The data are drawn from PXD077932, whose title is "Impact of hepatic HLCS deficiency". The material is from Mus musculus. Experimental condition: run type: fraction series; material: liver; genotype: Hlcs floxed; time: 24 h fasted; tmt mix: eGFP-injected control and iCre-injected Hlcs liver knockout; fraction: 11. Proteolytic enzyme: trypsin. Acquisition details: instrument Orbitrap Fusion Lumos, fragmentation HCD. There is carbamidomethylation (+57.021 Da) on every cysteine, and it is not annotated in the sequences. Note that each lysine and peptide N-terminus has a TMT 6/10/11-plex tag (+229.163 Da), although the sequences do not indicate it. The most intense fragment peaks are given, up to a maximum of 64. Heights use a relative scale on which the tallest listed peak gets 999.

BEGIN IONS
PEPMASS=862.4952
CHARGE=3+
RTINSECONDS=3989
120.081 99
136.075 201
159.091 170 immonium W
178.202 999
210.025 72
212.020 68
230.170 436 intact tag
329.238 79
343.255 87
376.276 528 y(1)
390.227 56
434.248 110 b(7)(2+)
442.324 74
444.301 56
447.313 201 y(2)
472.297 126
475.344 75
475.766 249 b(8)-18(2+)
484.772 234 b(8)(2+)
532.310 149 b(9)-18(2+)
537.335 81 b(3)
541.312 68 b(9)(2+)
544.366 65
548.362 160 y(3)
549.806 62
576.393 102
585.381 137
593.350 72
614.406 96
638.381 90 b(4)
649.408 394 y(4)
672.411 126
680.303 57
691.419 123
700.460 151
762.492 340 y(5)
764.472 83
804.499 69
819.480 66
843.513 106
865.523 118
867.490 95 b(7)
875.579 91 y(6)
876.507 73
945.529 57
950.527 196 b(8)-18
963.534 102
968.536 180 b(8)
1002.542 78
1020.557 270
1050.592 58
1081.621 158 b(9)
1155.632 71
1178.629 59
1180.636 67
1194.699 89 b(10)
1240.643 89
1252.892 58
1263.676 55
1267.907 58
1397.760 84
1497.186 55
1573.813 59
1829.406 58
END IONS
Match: HGLTTGATLISDQWLLTTAK [99%]
Chemical formula: C111[13C]8H195N27[15N]2O34; Theoretical neutral mass: 2584.4630 Da; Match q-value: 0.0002; Protein match: Haptoglobin (Hp, Q61646); Species: Mus musculus; Measured neutral mass: 2584.464 Da; Order not shown by the fragments: H1-L3, T5-A7, S11-W14